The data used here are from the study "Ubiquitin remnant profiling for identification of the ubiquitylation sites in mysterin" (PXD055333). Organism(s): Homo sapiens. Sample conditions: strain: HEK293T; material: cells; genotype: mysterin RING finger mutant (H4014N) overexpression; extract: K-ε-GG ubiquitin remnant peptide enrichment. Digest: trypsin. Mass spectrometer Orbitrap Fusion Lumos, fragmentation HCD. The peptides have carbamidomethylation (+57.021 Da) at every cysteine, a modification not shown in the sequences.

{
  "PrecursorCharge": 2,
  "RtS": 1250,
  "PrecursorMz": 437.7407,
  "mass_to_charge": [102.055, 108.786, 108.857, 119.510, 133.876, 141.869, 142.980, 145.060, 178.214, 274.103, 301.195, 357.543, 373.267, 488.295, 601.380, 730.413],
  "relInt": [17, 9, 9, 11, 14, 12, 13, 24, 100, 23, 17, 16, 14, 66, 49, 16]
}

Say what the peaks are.
488.295  y3
601.380  y4
145.060  b2
274.103  b3
102.055  imm E
301.195  y4++
730.413  y5

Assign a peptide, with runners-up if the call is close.
SGELAK(+114.04)R (confidence 95%)

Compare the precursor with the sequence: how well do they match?
m/z (calc) = 437.7407; error = 0.0 ppm.

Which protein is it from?
Storkhead-box protein 2 (STOX2, Q9P2F5), residues 443 to 449 (other genes whose proteins hold it: 1).